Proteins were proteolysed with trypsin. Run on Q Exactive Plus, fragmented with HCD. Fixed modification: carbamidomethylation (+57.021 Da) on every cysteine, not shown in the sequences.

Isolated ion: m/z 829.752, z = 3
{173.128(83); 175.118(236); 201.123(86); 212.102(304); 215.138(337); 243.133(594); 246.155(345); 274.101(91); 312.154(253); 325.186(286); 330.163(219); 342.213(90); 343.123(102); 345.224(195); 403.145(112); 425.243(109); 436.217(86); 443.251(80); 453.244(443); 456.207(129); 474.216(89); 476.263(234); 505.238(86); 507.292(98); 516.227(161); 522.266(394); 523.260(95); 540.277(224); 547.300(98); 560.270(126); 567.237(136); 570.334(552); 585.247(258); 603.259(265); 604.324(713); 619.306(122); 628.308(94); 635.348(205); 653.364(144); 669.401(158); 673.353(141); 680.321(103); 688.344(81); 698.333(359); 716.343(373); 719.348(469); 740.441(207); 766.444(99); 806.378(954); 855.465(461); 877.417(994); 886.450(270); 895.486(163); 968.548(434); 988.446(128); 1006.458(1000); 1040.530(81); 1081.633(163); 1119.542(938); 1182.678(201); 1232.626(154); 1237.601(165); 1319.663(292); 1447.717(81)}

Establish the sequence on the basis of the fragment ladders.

The 3+ precursor at m/z 829.752 corresponds to a neutral mass of 2486.234 Da.

y series read C-terminus first; origin at water plus a proton (19.018):
y1 175.118: +156.100 = R
y2 246.155: +71.037 = A
y3 345.224: +99.069 = V
y4 476.263: +131.039 = M
y5 547.300: +71.037 = A
y6 604.324: +57.024 = G
y7 719.348: +115.024 = D
y8 806.378: +87.030 = S
y9 877.417: +71.039 = A
y10 1006.458: +129.041 = E
y11 1119.542: +113.084 = L/I
y12 1232.626: +113.084 = L/I
y13 1319.663: +87.037 = S
y14 1447.717: +128.054 = Q
MH+ minus the last y ion: 1039.52 = a gap that this step does not resolve

We read the b series from the N-terminus, starting from a proton (1.007):
b2 243.133: +242.126 = maybe E + L/I, or K + N; order not shown
b3 330.163: +87.030 = S
b 516.227: +186.064 = maybe W, or A + D, or E + G; order not shown
b 603.259: +87.032 = S
b 716.343: +113.084 = L/I
b 1040.530: +324.187 = a gap that this step does not resolve

Partial sequence: (242.126 Da)S(186.064 Da)SL(324.187 Da)QSLLEASDGAMVAR. I and L are not distinguished.

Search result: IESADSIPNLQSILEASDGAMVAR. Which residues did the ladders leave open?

IE accounts for the 242.126 gap (calc. 242.127).
AD accounts for the 186.064 gap (calc. 186.064).
PNL accounts for the 324.187 gap (calc. 324.180).
Total: 2486.232 Da calculated, 2486.234 Da from the precursor.

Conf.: 99%
Peak labels: 1006.46: y10; 877.42: y9; 806.38: y8; 1119.54: y11; 604.32: y6; 243.13: b2; 719.35: y7; 453.24: PNLQ internal; 716.34: b7; 698.33: b7-H2O; 246.16: y2; 215.14: a2; 212.10: PN internal; 1319.66: y13; 325.19: IPN internal; 886.45: y17(2+); 603.26: b6; 585.25: b6-H2O; 312.15: b3-H2O; 175.12: y1; 476.26: y4; 540.28: PNLQS internal; 330.16: b3; 345.22: y3; 1237.60: b12-H2O; 516.23: b5; 1232.63: y12; 988.45: y10-H2O; 560.27: y11(2+); 403.15: ESAD internal; 547.30: y5; 274.10: SAD internal; 201.12: SI internal; 173.13: SI-CO internal; 688.34: a7; 1447.72: y14; 1040.53: b10; 443.25: SILE internal
Apparently also in the isolation window: DTLFTLIDAVPAQVR, charge 2, m/z 829.96; its peaks: 570.33: y5; 669.40: y6; 740.44: y7; 855.47: y8; 968.55: y9; 1081.63: y10; 1182.68: y11